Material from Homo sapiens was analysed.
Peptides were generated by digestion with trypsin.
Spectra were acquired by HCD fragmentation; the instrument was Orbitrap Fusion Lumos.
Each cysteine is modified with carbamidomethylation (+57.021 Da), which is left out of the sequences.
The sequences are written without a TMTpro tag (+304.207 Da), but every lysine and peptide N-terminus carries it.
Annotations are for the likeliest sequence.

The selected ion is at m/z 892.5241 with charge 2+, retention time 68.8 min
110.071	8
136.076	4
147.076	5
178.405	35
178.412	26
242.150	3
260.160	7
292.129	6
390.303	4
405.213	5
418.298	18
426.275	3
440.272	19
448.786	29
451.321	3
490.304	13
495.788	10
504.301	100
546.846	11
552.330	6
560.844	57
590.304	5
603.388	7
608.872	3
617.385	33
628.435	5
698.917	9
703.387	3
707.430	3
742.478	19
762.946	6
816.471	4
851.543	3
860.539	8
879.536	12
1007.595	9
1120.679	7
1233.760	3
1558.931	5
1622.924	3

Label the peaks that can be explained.
| m/z | ion |
|---|---|
| 147.076 | y1 |
| 260.160 | y2 |
| 418.298 | b1 |
| 628.435 | b3 |
| 742.478 | b4 |
| 879.536 | b5 |
| 1007.595 | b6 |
| 504.301 | b6++ |
| 1120.679 | b7 |
| 560.844 | b7++ |
| 1233.760 | b8 |
| 617.385 | b8++ |
| 698.917 | b9++ |
| 762.946 | b10++ |
| 242.150 | y2-H2O |
| 495.788 | b6-NH3++ |
| 552.330 | b7-NH3++ |
| 608.872 | b8-NH3++ |
| 390.303 | a1 |
| 851.543 | a5 |
| 292.129 | internal YQ |
| 405.213 | internal IYQ |
| 590.304 | internal PINHQ |
| 703.387 | internal PINHQI |
| 110.071 | imm. H |
| 136.076 | imm. Y |

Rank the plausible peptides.
LPINHQIIYQLQ
Probability correct: 99%

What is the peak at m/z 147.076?
That peak, m/z 147.076, is y1: the last residue (Q), charge 1+.

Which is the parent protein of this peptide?
26S proteasome non-ATPase regulatory subunit 7 (PSMD7, P51665), residues 220 to 231.

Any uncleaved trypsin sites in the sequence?
None.

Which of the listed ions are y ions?
y1 and y2.